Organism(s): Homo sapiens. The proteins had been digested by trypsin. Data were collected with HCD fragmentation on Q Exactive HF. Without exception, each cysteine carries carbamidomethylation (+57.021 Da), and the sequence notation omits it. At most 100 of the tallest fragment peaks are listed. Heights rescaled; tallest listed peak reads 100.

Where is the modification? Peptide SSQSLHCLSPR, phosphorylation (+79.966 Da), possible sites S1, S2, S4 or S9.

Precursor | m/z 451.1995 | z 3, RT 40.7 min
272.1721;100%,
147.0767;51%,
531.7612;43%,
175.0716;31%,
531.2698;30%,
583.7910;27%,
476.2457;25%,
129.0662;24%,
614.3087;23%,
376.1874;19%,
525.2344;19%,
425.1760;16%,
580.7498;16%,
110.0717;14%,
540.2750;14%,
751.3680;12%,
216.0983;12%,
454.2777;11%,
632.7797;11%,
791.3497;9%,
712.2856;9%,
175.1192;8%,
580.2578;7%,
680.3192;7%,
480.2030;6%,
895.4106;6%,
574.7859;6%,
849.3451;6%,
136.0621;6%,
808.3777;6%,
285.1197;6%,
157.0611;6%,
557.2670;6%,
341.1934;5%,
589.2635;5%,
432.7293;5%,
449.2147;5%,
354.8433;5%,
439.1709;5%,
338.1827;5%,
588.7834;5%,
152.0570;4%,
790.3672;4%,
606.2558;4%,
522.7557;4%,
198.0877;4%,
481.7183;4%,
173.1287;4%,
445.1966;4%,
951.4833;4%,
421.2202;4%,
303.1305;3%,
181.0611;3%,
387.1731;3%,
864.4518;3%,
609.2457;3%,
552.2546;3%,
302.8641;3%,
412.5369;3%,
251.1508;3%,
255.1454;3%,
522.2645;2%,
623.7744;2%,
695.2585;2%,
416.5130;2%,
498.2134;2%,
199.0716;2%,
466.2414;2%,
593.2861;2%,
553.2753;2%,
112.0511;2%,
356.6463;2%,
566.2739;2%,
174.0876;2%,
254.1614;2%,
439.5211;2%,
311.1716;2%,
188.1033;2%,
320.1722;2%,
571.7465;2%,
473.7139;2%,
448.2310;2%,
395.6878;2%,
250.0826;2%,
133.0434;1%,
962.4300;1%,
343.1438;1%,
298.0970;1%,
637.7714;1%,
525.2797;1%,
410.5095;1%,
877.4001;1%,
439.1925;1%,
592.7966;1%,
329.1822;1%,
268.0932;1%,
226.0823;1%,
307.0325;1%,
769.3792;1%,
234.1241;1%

The modified residue is S9: SSQSLHCLS[+79.9663]PR. S9 accounts for y6²⁺ at 425.1760, y5 at 712.2856 and y6 at 849.3451, which S4 cannot do. The assignment to S9 agrees with b2 at 175.0716, y6²⁺ at 425.1760 and y8²⁺ at 525.2344, while the assignment to S2 does not. S9, not S1, is consistent with b2 at 175.0716, y6²⁺ at 425.1760 and y8²⁺ at 525.2344.

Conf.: 0.99
Peak identities:
- 110.0717: immonium H
- 133.0434: immonium C(cam)
- 147.0767: a2
- 157.0611: b2-H2O
- 175.0716: b2
- 175.1192: y1
- 188.1033: SQ-CO internal
- 198.0877: SQ-H2O internal
- 216.0983: SQ internal
- 251.1508: LH internal
- 254.1614: y2-H2O
- 255.1454: y2-NH3
- 272.1721: y2
- 285.1197: b3-H2O
- 298.0970: HC internal
- 303.1305: b3
- 311.1716: QSL-H2O internal
- 320.1722: SLH-H2O internal
- 329.1822: QSL internal
- 338.1827: SLH internal
- 341.1934: y3-H3PO4
- 356.6463: y5²⁺
- 376.1874: y6-H3PO4²⁺
- 425.1760: y6²⁺
- 432.7293: y7-H3PO4²⁺
- 439.1709: y3
- 445.1966: precursor-H2O³⁺
- 454.2777: y4-H3PO4
- 466.2414: QSLH internal
- 476.2457: y8-H3PO4²⁺
- 481.7183: y7²⁺
- 498.2134: SLHC internal
- 525.2344: y8²⁺
- 540.2750: y9-H3PO4²⁺
- 552.2546: y4
- 580.2578: y9-H2O²⁺
- 580.7498: y9-NH3²⁺
- 583.7910: y10-H3PO4²⁺
- 589.2635: y9²⁺
- 614.3087: y5-H3PO4
- 623.7744: y10-H2O²⁺
- 632.7797: y10²⁺
- 695.2585: y5-NH3
- 712.2856: y5
- 751.3680: y6-H3PO4
- 849.3451: y6
- 864.4518: y7-H3PO4
- 895.4106: b8-H2O
- 951.4833: y8-H3PO4
- 962.4300: y7